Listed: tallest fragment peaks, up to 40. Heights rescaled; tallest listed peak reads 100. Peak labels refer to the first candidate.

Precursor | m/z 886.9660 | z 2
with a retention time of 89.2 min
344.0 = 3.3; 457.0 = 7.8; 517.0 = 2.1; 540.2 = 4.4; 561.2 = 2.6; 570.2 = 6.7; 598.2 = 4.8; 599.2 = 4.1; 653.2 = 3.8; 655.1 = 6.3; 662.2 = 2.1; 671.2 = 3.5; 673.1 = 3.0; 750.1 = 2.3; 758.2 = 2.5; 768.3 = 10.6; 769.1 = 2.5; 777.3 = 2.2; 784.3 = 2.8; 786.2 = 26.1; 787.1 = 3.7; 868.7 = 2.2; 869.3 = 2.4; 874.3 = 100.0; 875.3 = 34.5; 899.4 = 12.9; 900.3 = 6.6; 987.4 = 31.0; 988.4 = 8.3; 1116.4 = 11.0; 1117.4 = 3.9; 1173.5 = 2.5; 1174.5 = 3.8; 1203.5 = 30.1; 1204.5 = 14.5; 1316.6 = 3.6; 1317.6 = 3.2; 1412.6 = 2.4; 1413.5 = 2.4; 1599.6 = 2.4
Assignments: 561.2 (y5) | 662.2 (y6) | 777.3 (y7) | 874.3 (y8) | 987.4 (y9) | 1116.4 (y10) | 1203.5 (y11) | 1316.6 (y12) | 457.0 (b4) | 570.2 (b5) | 786.2 (b7) | 899.4 (b8) | 1412.6 (b13) | 344.0 (y3-17) | 1413.5 (y13-18) | 768.3 (b7-18) | 758.2 (a7) | 769.1 (b7-18 M+1) | 787.1 (b7 M+1) | 875.3 (y8 M+1) | 900.3 (b8 M+1) | 988.4 (y9 M+1) | 1117.4 (y10 M+1) | 1204.5 (y11 M+1) | 1317.6 (y12 M+1)
Call: IDLDISELPDTTVSVR
Certainty: secure
PTMs: none
Formula: C76H129N19O29
Calculated mass: 1771.9204 Da
Precursor error: -1.6 ppm
Explained intensity: 87%
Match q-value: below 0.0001
Order not shown by the fragments: I1-D4, T12-V13, S14-R16

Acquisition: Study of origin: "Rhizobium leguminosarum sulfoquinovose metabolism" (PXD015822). Species of origin: Rhizobium cf. leguminosarum. Recorded for this sample: material: whole cell lysate; treatment: sulfoquinovose. The proteins had been digested by trypsin. Spectra from LTQ Orbitrap Elite, fragmentation method CID. MS2 resolution: low (0.5 m/z tolerance).